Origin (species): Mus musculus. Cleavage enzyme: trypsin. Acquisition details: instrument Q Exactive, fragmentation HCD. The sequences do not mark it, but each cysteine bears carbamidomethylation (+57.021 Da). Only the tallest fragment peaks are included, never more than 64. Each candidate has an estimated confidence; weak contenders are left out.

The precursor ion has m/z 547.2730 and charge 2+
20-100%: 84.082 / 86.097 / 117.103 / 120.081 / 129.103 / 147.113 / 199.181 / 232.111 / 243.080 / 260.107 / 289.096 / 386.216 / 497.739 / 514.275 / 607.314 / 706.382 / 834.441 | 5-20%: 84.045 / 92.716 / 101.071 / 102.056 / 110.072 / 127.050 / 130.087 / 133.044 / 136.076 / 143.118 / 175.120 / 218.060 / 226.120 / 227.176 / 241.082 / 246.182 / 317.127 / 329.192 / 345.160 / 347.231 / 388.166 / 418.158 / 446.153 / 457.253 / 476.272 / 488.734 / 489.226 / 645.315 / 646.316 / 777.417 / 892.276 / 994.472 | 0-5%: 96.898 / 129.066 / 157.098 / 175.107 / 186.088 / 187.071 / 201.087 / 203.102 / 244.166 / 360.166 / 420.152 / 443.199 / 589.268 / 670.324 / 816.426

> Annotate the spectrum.
84.05 imm(E-H2O), 84.08 imm(K-NH3), 102.06 imm(E), 129.10 y1-H2O, 130.09 y1-NH3, 133.04 imm(C(cam)), 147.11 y1, 232.11 a2, 246.18 y2, 260.11 b2, 289.10 int(CGA), 317.13 b3, 347.23 y3, 388.17 b4, 476.27 y4, 488.73 y9-H2O++, 489.23 y9-NH3++, 497.74 y9++, 607.31 y5, 706.38 y6, 777.42 y7, 816.43 y8-H2O, 834.44 y8, 994.47 y9

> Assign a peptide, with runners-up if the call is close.
VCGAVMETVK 99%

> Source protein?
5-aminolevulinate synthase, non-specific, mitochondrial (Alas1, Q8VC19), residues 264 to 273.

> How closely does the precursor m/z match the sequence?
Theoretical m/z = 547.2727, thus error = +0.6 ppm.

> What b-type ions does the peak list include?
b2, b3 and b4.